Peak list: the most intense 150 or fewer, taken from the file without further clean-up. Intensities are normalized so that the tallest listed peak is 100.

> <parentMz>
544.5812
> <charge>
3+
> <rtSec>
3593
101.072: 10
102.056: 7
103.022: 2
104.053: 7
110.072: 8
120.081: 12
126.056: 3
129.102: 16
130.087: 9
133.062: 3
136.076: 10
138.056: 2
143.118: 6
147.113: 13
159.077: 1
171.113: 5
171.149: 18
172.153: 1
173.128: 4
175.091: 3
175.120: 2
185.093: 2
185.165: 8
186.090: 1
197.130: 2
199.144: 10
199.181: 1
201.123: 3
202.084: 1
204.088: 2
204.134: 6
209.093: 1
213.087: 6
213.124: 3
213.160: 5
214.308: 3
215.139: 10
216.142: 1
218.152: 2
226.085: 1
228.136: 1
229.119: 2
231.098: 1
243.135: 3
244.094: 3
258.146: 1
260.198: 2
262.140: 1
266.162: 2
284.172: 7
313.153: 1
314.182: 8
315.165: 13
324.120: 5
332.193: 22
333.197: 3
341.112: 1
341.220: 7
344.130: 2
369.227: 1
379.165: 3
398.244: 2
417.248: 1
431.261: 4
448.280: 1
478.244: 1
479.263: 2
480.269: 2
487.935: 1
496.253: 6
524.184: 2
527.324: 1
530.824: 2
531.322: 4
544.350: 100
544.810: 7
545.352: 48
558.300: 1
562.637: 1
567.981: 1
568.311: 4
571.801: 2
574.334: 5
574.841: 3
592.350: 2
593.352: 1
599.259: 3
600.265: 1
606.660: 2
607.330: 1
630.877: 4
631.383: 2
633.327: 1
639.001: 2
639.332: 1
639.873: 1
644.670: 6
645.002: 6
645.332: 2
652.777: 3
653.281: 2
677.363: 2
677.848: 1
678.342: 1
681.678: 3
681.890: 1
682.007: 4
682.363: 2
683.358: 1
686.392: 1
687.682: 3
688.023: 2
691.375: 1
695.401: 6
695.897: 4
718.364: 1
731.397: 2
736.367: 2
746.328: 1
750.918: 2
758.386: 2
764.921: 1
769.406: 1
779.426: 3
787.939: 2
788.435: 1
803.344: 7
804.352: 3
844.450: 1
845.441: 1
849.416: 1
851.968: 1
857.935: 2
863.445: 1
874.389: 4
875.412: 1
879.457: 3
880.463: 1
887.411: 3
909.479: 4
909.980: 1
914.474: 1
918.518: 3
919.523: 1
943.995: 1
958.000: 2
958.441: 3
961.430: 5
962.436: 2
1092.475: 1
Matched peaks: 147.113 [y1], 284.172 [y2], 496.253 [y4], 599.259 [y5], 746.328 [y6], 803.344 [y7], 874.389 [y8], 961.430 [y9], 1092.475 [y10], 652.777 [y12^2+], 199.144 [b2], 129.102 [y1-H2O], 130.087 [y1-NH3], 266.162 [y2-H2O], 478.244 [y4-H2O], 171.149 [a2], 344.130 [internal-PDM], 102.056 [imm. E], 104.053 [imm. M], 110.072 [imm. H], 120.081 [imm. F], 172.153 [a2 13C], 600.265 [y5 13C], 653.281 [y12^2+ 13C], 804.352 [y7 13C], 962.436 [y9 13C]
Assignment: VVEPDMSAGFCPDHK, 0.99
Molecular formula: C70H106N18O23S2
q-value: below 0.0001
Protein match: Ryanodine receptor 2 (Ryr2, E9Q401)
Residues: 2450-2464
Stretches of unproven order: P4-D5, P12-D13

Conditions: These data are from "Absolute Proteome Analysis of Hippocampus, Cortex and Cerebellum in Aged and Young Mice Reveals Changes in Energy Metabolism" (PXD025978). Organism(s): Mus musculus. Sample conditions: strain: C57BL/10J; extract: SDS lysate, MED FASP LysC and trypsin digest. The proteins were cleaved with trypsin. Recorded with HCD fragmentation (instrument: Q Exactive HF).